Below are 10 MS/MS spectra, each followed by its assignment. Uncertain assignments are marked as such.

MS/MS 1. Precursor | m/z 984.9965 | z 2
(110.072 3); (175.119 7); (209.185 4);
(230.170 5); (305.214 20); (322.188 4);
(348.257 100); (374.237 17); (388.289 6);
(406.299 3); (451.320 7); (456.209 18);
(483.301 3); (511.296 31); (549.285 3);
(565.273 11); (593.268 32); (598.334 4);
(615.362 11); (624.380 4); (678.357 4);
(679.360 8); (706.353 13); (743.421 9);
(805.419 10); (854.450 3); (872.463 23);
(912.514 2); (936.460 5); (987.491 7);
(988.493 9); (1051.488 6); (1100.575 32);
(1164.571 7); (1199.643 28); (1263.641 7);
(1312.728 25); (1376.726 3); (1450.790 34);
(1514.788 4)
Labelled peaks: {"593.268": "b2", "1100.575": "y9-CH4SO", "1199.643": "y10-CH4SO", "1312.728": "y11-CH4SO", "872.463": "y7-CH4SO", "305.214": "intact tag", "456.209": "b1", "706.353": "b3", "615.362": "y5-CH4SO", "565.273": "a2", "805.419": "b4", "743.421": "y6-CH4SO", "679.360": "y5", "175.119": "y1", "1164.571": "y9", "987.491": "y8-CH4SO", "1263.641": "y10", "1051.488": "y8", "936.460": "y7", "678.357": "a3", "322.188": "y2", "1376.726": "y11", "110.072": "imm. H"}
Interpretation: [+304.2071]-C[+47.9847]HLVIDEQPLM[+15.9949]FR
Probability: 25%
Alternative assignments: [+304.2071]-C[+47.9847]HLVIDEQP[+15.9949]LMFR 10%; something else 65%
Observed mass: 1967.978 Da

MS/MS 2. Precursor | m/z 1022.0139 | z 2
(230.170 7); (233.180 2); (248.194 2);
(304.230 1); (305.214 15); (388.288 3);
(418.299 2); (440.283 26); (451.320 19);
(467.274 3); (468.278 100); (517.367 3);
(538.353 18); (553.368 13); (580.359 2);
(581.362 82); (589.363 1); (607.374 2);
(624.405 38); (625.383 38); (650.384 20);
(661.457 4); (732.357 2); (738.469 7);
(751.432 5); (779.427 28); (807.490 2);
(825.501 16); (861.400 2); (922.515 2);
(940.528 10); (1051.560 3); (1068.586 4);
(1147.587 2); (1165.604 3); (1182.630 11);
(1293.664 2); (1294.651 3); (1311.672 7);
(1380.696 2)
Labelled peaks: {"468.278": "b1", "581.362": "b2", "625.383": "y3", "440.283": "a1", "451.320": "y1", "538.353": "y2", "825.501": "y5", "305.214": "intact tag", "553.368": "a2", "1182.630": "y8", "940.528": "y6", "738.469": "y4", "1311.672": "y9", "1068.586": "y7", "1051.560": "y7-NH3", "1165.604": "y8-NH3", "1294.651": "y9-NH3", "732.357": "b3", "861.400": "b4", "607.374": "y3-H2O", "1293.664": "y9-H2O", "922.515": "y6-H2O", "807.490": "y5-H2O"}
Interpretation: [+304.2071]-YIC[+47.9847]ENQDSISSK[+304.2071]
Probability: 40%
Alternative assignments: something else 60%
Observed mass: 2042.013 Da

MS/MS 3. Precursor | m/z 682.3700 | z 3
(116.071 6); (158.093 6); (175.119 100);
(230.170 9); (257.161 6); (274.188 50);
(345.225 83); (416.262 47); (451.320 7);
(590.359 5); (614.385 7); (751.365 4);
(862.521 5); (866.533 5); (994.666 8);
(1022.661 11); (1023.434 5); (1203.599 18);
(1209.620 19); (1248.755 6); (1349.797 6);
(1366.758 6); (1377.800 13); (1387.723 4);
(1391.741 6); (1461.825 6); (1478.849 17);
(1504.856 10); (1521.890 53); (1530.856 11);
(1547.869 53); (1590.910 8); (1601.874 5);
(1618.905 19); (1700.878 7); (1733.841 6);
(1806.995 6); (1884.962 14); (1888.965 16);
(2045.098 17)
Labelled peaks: {"175.119": "y1", "345.225": "y3", "274.188": "y2", "416.262": "y4", "2045.098": "prec", "1478.849": "b7", "1377.800": "b6", "1022.661": "b3", "994.666": "a3", "1700.878": "b9", "1461.825": "b7-NH3", "257.161": "y2-NH3", "158.093": "y1-NH3", "1349.797": "a6", "1248.755": "b5", "590.359": "b2", "1023.434": "y9"}
Interpretation: [+304.2071]-REK[+304.2071]PEETC[+47.9847]AAVR
Probability: 40%
Alternative assignments: something else 60%
Observed mass: 2044.088 Da

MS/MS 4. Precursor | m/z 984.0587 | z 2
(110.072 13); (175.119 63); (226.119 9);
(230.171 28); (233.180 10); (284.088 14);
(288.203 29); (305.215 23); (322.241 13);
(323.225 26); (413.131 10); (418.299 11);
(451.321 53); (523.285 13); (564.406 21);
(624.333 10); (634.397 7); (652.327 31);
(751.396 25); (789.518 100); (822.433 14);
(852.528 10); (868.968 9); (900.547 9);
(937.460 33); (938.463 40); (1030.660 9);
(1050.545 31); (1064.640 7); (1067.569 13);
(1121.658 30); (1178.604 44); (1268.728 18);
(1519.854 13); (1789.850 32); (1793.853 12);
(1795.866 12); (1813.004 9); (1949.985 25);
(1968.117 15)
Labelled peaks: {"789.518": "y4", "451.321": "y1", "1178.604": "b7", "937.460": "b5", "652.327": "b2", "1050.545": "b6", "751.396": "b3", "305.215": "intact tag", "564.406": "y2", "822.433": "b4", "523.285": "b1", "624.333": "a2", "900.547": "y5-NH3", "226.119": "int(QP)", "1030.660": "y6"}
Interpretation: [TMTpro]-W[Dioxidation]EVADLQPQLK[TMTpro]
Probability: 90%
Chemical formula: C77[13C]14H145N17[15N]4O26; Protein: Cytochrome b-c1 complex subunit 2, mitochondrial (UQCRC2, P22695); Observed mass: 1966.103 Da; Residues whose order the peaks leave open: P8-Q9

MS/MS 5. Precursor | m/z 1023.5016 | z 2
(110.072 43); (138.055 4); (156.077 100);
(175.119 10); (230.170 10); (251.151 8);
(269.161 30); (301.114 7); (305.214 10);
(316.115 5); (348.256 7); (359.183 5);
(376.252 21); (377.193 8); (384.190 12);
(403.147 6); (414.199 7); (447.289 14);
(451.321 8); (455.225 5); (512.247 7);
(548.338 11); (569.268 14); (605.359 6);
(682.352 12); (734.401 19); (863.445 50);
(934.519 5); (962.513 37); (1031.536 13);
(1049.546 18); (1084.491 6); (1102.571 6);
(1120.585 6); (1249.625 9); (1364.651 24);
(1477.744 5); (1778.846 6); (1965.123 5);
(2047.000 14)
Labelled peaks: {"156.077": "y1", "863.445": "b6", "110.072": "imm. H", "962.513": "b7", "269.161": "y2", "1364.651": "b11", "376.252": "b1", "734.401": "b5", "1049.546": "b8", "447.289": "b2", "569.268": "y6", "1031.536": "b8-H2O", "384.190": "y3", "682.352": "y7", "548.338": "b3", "305.214": "intact tag", "1249.625": "b10", "251.151": "y2-H2O", "512.247": "y5", "301.114": "int(GGAD)", "348.256": "a1", "403.147": "int(SAED)", "1084.491": "y11", "605.359": "b4", "1120.585": "b9", "1102.571": "b9-H2O", "934.519": "a7", "316.115": "int(GEE)", "1477.744": "b12", "455.225": "y4"}
Interpretation: [TMTpro]-AATGEEVSAEDLGGADLH
Probability: 99%
Chemical formula: C79[13C]7H137N21[15N]2O34; Protein: Methylcrotonoyl-CoA carboxylase beta chain, mitochondrial (MCCC2, Q9HCC0); Observed mass: 2044.989 Da; Residues whose order the peaks leave open: none

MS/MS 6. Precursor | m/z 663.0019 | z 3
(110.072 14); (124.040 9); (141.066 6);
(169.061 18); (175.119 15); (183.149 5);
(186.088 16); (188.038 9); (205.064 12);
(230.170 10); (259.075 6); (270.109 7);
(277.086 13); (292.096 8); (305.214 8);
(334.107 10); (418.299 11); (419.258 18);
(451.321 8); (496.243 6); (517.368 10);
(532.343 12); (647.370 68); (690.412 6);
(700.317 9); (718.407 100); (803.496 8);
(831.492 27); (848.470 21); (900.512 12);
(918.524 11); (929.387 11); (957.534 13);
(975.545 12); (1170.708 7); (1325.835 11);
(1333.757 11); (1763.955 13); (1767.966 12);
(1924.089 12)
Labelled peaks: {"848.470": "b5", "175.119": "y1", "110.072": "imm. H", "929.387": "y7", "418.299": "b1", "517.368": "b2", "700.317": "y5", "305.214": "intact tag", "496.243": "y3-H2O"}
Interpretation: [TMTpro]-LVSEDPINDGEW[Oxidation]HR
Probability: 35%
Alternative assignments: something else 65%
Observed mass: 1985.984 Da

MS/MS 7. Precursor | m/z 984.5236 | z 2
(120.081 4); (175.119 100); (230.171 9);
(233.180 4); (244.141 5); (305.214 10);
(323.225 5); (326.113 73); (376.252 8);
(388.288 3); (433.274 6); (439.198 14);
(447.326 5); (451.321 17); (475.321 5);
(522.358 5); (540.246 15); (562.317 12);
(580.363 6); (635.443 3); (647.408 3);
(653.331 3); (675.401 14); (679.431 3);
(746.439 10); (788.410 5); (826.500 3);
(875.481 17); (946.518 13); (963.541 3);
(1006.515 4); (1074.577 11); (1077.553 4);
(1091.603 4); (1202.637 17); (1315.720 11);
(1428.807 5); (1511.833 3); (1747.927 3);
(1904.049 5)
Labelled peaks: {"175.119": "y1", "326.113": "y2", "1202.637": "b8", "875.481": "b5", "540.246": "y4", "675.401": "b3", "439.198": "y3", "946.518": "b6", "562.317": "b2", "1074.577": "b7", "1315.720": "b9", "746.439": "b4", "305.214": "intact tag", "433.274": "b1", "1428.807": "b10", "647.408": "a3", "653.331": "y5", "1511.833": "b11-H2O"}
Interpretation: [+304.2071]-QEIAEAQQLITIC[+47.9847]R
Probability: 40%
Alternative assignments: something else 60%
Observed mass: 1967.033 Da

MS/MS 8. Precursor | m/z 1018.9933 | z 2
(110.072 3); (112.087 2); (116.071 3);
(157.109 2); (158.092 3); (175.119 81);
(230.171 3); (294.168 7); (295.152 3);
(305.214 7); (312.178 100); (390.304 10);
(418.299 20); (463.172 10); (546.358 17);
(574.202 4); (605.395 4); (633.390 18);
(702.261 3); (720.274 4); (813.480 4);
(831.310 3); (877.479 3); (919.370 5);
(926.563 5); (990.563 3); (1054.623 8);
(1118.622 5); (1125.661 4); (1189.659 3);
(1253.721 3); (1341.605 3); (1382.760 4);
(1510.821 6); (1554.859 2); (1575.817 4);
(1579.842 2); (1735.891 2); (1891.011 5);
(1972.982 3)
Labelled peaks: {"312.178": "y2", "175.119": "y1", "418.299": "b1", "633.390": "b3", "546.358": "b2", "463.172": "y3", "390.304": "a1", "1054.623": "b7-CH4SO", "294.168": "y2-H2O", "305.214": "intact tag", "1510.821": "b11-CH4SO", "926.563": "b6-CH4SO", "1118.622": "b7", "919.370": "y7", "813.480": "b5-CH4SO", "574.202": "y4-NH3", "1125.661": "b8-CH4SO", "605.395": "a3", "1382.760": "b10-CH4SO", "720.274": "y5", "831.310": "y6-NH3", "1253.721": "b9-CH4SO", "158.092": "y1-NH3", "295.152": "y2-NH3", "1189.659": "b8", "990.563": "b6", "877.479": "b5", "110.072": "imm. H", "702.261": "y5-H2O", "157.109": "y1-H2O", "112.087": "imm. R-NH3"}
Interpretation: [+304.2071]-IQSPM[+15.9949]LQAQEQC[+47.9847]HR
Probability: 35%
Alternative assignments: something else 65%
Observed mass: 2035.972 Da

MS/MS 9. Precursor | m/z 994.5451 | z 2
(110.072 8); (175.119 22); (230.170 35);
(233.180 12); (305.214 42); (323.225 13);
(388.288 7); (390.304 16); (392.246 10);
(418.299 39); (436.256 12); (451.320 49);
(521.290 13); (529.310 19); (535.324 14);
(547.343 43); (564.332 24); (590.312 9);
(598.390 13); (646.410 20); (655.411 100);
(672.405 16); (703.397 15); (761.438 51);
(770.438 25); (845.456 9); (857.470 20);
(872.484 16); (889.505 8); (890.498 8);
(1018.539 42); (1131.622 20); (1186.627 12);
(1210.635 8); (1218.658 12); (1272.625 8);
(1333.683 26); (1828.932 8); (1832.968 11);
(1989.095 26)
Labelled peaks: {"655.411": "y3", "761.438": "b4", "451.320": "y1", "547.343": "b2", "305.214": "intact tag", "1018.539": "b6", "418.299": "b1", "1333.683": "b9", "770.438": "y4", "1131.622": "b7", "857.470": "y5", "646.410": "b3", "390.304": "a1", "598.390": "y2", "1218.658": "b8", "1210.635": "y8-NH3"}
Interpretation: [TMTpro]-LEVDQELSN[Deamidated]GFK[TMTpro]
Probability: 99%
Chemical formula: C76[13C]14H144N16[15N]4O29; Protein: Torsin-1A-interacting protein 1 (TOR1AIP1, Q5JTV8); Observed mass: 1987.076 Da; Residues whose order the peaks leave open: Q5-E6

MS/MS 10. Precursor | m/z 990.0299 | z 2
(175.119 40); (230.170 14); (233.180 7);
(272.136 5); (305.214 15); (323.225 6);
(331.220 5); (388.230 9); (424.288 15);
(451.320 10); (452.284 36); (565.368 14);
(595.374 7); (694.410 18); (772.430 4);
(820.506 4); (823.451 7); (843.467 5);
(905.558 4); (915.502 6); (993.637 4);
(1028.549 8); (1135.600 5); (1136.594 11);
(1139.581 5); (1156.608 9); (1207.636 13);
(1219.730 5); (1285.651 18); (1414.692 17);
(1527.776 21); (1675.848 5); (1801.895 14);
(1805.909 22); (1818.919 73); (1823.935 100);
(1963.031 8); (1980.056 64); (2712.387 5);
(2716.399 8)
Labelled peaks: {"175.119": "y1", "452.284": "b1", "1527.776": "y14", "1285.651": "y12", "694.410": "b3", "1414.692": "y13", "305.214": "intact tag", "424.288": "a1", "565.368": "b2", "1207.636": "b8", "1136.594": "b7", "388.230": "y3", "1156.608": "y11", "1028.549": "y10", "823.451": "b4", "843.467": "y8", "272.136": "y2-NH3", "1139.581": "y11-NH3", "772.430": "y7"}
Interpretation: [TMTpro]-FLEQ[Deamidated]QNAALAAEVNR
Probability: 99%
Chemical formula: C80[13C]7H140N22[15N]2O28; Protein: Desmin (DES, P17661); Observed mass: 1978.045 Da; Residues whose order the peaks leave open: N6-A7, L9-E12, V13-N14

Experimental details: The biological material was derived from Homo sapiens. Proteins were subjected to digestion with trypsin. Tandem mass spectra were obtained on Q Exactive HF-X. Where isotope peaks gave a fragment's charge, it was converted to its singly charged m/z.